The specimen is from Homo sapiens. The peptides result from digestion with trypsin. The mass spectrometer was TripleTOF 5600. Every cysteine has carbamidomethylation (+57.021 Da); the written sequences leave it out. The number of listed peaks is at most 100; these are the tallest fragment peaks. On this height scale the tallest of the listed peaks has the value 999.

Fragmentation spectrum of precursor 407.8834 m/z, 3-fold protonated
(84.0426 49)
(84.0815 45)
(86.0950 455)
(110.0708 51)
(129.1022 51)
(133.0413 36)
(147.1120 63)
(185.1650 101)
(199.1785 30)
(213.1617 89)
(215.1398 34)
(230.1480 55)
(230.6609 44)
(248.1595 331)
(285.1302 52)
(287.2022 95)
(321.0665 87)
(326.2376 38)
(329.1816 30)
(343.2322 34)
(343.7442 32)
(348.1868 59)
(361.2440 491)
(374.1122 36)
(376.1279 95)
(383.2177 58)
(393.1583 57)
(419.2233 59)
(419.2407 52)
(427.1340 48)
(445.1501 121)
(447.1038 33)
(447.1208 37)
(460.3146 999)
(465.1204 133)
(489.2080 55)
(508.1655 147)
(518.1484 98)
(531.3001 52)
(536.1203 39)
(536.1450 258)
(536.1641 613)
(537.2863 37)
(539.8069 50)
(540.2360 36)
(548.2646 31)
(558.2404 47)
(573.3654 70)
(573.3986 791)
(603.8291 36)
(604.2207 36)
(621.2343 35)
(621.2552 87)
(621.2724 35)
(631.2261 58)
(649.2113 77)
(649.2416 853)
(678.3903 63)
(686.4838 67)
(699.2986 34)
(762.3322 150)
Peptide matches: {"CCSGAIIVLTK": "secure"}
Modifications: only the fixed ones; Chemical formula: C51H92N14O16S2; Calculated mass: 1220.6257 Da; Error: +2.2 ppm; Intensity explained: 78%; Taxon: Homo sapiens; Precursor neutral mass: 1220.628 Da
Marked peaks:
84.0815	Imm-K-NH3
86.0950	Imm-L/I
129.1022	y1-H2O
133.0413	a1
147.1120	y1
185.1650	internal IV-CO
213.1617	internal IV
215.1398	internal LT
230.1480	y2-H2O
230.6609	y4++
248.1595	y2
287.2022	y5++
321.0665	b2
329.1816	internal SGAI
343.2322	y3-H2O
343.7442	y6++
361.2440	y3
376.1279	internal CSGA
447.1038	b4-H2O
460.3146	y4
465.1204	b4
508.1655	a5
518.1484	b5-H2O
531.3001	y10++
536.1641	b5
573.3986	y5
631.2261	b6-H2O
649.2416	b6
686.4838	y6
762.3322	b7